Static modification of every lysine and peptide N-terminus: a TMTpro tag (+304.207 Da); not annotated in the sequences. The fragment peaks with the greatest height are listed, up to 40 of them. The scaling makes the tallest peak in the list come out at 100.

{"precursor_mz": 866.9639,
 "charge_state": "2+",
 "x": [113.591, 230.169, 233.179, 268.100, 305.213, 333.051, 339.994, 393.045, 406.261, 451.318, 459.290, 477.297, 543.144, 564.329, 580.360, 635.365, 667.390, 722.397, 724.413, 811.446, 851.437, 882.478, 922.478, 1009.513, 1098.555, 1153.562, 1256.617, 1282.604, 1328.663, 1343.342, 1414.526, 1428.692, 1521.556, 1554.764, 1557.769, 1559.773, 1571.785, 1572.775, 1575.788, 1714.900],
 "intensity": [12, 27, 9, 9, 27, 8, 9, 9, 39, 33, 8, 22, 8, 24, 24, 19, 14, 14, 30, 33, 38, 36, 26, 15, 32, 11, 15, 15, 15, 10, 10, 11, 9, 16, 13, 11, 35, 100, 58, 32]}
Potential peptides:
1. TASASEASGSEK (confidence 99%)
PTMs: only the fixed ones; Chemical formula: C59[13C]14H123N15[15N]4O28; Cleavages seen: 11 of 11; Stretches of unproven order: none
Fragment annotation:
y(1)	451.32
y(2)	580.36
y(3)	667.39
y(4)	724.41
y(5)	811.45
y(6)	882.48
y(8)	1098.56
y(10)	1256.62
b(1)	406.26
b(2)	477.30
b(3)	564.33
b(4)	635.37
b(5)	722.40
b(6)	851.44
b(7)	922.48
b(8)	1009.51
b(10)	1153.56
b(11)	1282.60
b(2)-H2O	459.29
intact tag	305.21

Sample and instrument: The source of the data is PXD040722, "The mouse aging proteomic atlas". The sample was prepared from Mus musculus. Experimental condition: strain: C57BL/6J; genotype: wild type; mixed in run: ages 6, 15, 24 and 30 months. Digestion protease: trypsin. Data were collected on Orbitrap Fusion Lumos.